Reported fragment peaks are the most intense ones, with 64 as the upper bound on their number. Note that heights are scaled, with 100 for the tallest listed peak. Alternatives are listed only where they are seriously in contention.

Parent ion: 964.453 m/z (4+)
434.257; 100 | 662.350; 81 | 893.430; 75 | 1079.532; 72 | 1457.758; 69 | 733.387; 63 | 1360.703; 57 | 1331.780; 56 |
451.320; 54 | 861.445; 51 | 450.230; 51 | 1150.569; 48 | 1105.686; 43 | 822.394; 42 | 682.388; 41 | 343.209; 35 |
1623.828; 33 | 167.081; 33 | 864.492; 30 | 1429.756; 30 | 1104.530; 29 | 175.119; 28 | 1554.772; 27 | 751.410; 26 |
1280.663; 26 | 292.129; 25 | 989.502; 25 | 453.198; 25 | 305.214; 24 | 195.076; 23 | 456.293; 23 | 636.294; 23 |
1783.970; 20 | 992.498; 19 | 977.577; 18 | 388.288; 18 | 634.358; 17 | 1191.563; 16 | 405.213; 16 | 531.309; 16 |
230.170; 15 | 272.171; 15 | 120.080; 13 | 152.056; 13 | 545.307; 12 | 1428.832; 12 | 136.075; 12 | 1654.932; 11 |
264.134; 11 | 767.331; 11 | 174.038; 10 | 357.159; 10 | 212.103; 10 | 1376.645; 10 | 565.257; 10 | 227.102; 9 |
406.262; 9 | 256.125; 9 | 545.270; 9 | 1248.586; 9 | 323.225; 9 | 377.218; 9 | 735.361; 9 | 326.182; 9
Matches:
1. [+304.2071]-EPMAQQDSGQNTSVQPMPS[+79.9663]PPLASVASVADSSTR, 90%
2. [+304.2071]-EPMAQQDSGQNTS[+79.9663]VQPMPSPPLASVASVADSSTR, 5%
Localization is not certain.
Calculated monoisotopic mass: 3853.7824 Da
Matched intensity: 56%
Backbone bonds with an ion: 22 of 33
Protein match: Death domain-associated protein 6 (Daxx, O35613)
Location: 651-684
Organism: Mus musculus
Measured neutral mass: 3853.783 Da
Residues the ladder does not order: N11-S19, P21-L22, S31-T33
Labelled peaks for the first candidate: 434.257 [b1] | 662.350 [b3] | 893.430 [y9] | 1079.532 [y11] | 1457.758 [y15] | 733.387 [b4] | 1360.703 [y14] | 861.445 [b5] | 450.230 [y4] | 1150.569 [y12] | 822.394 [y8] | 1623.828 [y17-H3PO4] | 1104.530 [b7] | 175.119 [y1] | 989.502 [b6] | 305.214 [tag ion] | 636.294 [y6] | 992.498 [y10] | 634.358 [a3] | 1191.563 [b8] | 531.309 [b2] | 357.159 [internal-QPM] | 1376.645 [b10] | 565.257 [y5] | 406.262 [a1] | 1248.586 [b9] | 735.361 [y7]

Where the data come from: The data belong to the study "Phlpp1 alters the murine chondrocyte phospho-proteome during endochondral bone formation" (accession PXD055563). The origin of the sample is Mus musculus. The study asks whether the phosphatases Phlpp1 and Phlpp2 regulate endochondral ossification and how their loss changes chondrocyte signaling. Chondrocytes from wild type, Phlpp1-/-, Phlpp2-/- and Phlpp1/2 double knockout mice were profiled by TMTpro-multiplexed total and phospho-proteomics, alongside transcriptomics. Experimental condition: material: chondrocytes; extract: phosphopeptide enriched (Fe-NTA); fraction: 03. The proteins underwent trypsin digestion. The instrument in this experiment was Orbitrap Fusion Lumos.